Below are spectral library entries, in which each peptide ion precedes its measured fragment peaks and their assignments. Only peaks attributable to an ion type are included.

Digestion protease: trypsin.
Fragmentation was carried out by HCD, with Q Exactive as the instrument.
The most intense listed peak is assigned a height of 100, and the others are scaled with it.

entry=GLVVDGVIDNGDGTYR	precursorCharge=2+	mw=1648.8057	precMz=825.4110
136.076; 38 imm. Y | 143.118; 38 a(2) | 158.092; 6 y(1)-NH3 | 171.113; 59 b(2) | 171.149; 14 int VV-CO | 175.119; 26 y(1) | 185.165; 9 int LV-CO | 187.108; 6 int VD-CO |
199.144; 10 int VV | 201.123; 11 int ID-CO | 213.160; 6 int LV | 215.103; 6 int VD | 229.118; 7 int ID | 265.118; 6 int TY | 270.181; 99 b(3) | 272.124; 29 int VDG |
314.171; 12 int VVD | 321.156; 6 y(2)-NH3 | 338.182; 8 y(2) | 343.161; 8 int IDN | 371.193; 13 int VVDG | 385.207; 13 int DGVI | 442.230; 11 int VIDN | 496.251; 85 y(4) |
523.288; 8 b(6)-H2O | 541.298; 15 b(6) | 611.280; 6 y(5) | 640.368; 6 b(7) | 668.298; 17 y(6) | 782.342; 66 y(7) | 880.348; 7 y(8)-NH3 | 897.369; 57 y(8) |
993.432; 9 y(9)-NH3 | 1010.453; 100 y(9) | 1109.519; 15 y(10) | 1166.544; 58 y(11) | 1264.554; 6 y(12)-NH3 | 1281.571; 65 y(12) | 1380.639; 25 y(13)
Probability: 0.99

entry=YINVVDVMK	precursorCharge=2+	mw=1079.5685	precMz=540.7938
84.081; 5 imm. K-NH3 | 86.097; 50 imm. L/I | 87.056; 2 imm. N | 104.053; 3 imm. M | 129.102; 7 y(1)-H2O | 130.086; 3 y(1)-NH3 | 136.076; 100 imm. Y | 147.113; 8 y(1) |
186.124; 11 int NV-CO | 187.107; 1 int VD-CO | 214.118; 13 int NV | 215.103; 3 int VD | 228.134; 3 int IN | 249.160; 62 a(2) | 277.154; 7 b(2) | 278.153; 9 y(2) |
313.186; 4 int NVV | 314.171; 6 int VVD | 327.202; 1 int INV | 377.221; 7 y(3) | 391.197; 4 b(3) | 413.239; 1 int VVDV | 428.214; 11 int NVVD | 492.248; 8 y(4) |
591.316; 6 y(5) | 690.385; 4 y(6) | 787.399; 2 y(7)-NH3 | 804.427; 13 y(7) | 917.511; 1 y(8)
Probability: 0.99

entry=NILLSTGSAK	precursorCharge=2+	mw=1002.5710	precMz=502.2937
74.061; 2 imm. T | 84.081; 5 imm. K-NH3 | 86.097; 64 imm. L/I | 87.056; 3 a(1) | 129.102; 8 y(1)-H2O | 130.086; 3 y(1)-NH3 | 147.113; 6 y(1) | 199.180; 6 int IL-CO |
200.139; 100 a(2) | 201.123; 2 y(2)-NH3 | 218.150; 4 y(2) | 227.175; 3 int IL | 228.134; 26 b(2) | 305.181; 4 y(3) | 341.218; 8 b(3) | 362.203; 5 y(4) |
463.251; 6 y(5) | 550.283; 13 y(6) | 663.367; 16 y(7) | 776.451; 17 y(8)
Probability: 0.99

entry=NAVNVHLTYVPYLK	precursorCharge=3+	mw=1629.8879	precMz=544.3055
129.102; 45 y(1)-H2O | 130.086; 31 y(1)-NH3 | 136.076; 40 imm. Y | 147.113; 41 y(1) | 158.092; 71 a(2) | 186.087; 25 b(2) | 242.186; 9 y(2)-H2O | 260.196; 38 y(2) |
260.660; 5 y(4)^2 | 285.156; 12 b(3) | 351.177; 15 int NVH | 360.193; 5 int YVP | 374.207; 17 int PYL | 423.260; 10 y(3) | 450.245; 10 int VNVH | 520.313; 100 y(4) |
558.316; 6 y(9)-H2O^2 | 558.817; 6 y(9)-H2O^2 13C | 567.321; 20 y(9)^2 | 567.823; 21 y(9)^2 13C | 619.380; 9 y(5) | 673.876; 8 y(11)^2 | 674.379; 9 y(11)^2 13C | 723.408; 6 y(12)^2 |
782.441; 7 y(6) | 883.492; 25 y(7) | 996.576; 18 y(8) | 1133.633; 9 y(9)
Probability: 0.99

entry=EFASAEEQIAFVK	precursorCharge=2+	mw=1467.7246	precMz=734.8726
102.055; 11 a(1) | 120.081; 59 imm. F | 129.102; 22 y(1)-H2O | 130.086; 17 y(1)-NH3 | 131.081; 22 int AS-CO | 141.066; 14 int AS-H2O | 147.113; 32 y(1) | 159.076; 20 int AS |
173.092; 4 int AE-CO | 185.128; 2 int IA | 191.118; 6 int FA-CO | 201.087; 11 int AE | 212.103; 9 int ASA-H2O | 219.113; 12 int FA | 219.149; 5 int FV-CO | 228.170; 3 y(2)-H2O |
230.113; 2 int ASA | 240.098; 4 int EQ-H2O | 241.082; 5 int EE-H2O | 242.150; 3 int QI | 246.181; 21 y(2) | 247.144; 2 int FV | 249.123; 100 a(2) | 258.108; 9 int EQ |
259.092; 7 int EE | 259.107; 27 b(2)-H2O | 270.108; 6 int SAE-H2O | 277.118; 37 b(2) | 288.118; 8 int SAE | 288.134; 3 int FAS-H2O | 306.144; 2 int FAS | 313.187; 3 int QIA |
318.181; 2 int AFV | 330.128; 3 int AEE | 330.145; 18 b(3)-H2O | 332.197; 3 int IAF | 348.155; 8 b(3) | 353.182; 5 int EQI-H2O | 359.153; 2 int ASAE | 369.140; 9 int EEQ-H2O |
371.191; 2 int EQI | 387.150; 7 int EEQ | 393.249; 23 y(3) | 417.179; 11 b(4)-H2O | 435.186; 2 b(4) | 458.187; 4 int AEEQ | 464.286; 33 y(4) | 488.216; 5 b(5)-H2O |
500.234; 2 int EEQI | 577.370; 11 y(5) | 617.260; 3 b(6)-H2O | 688.405; 3 y(6)-NH3 | 705.428; 9 y(6) | 816.460; 3 y(7)-H2O | 834.471; 17 y(7) | 945.502; 3 y(8)-H2O |
963.514; 21 y(8) | 1034.551; 14 y(9) | 1103.573; 2 y(10)-H2O | 1121.583; 17 y(10) | 1192.620; 12 y(11)
Probability: 0.99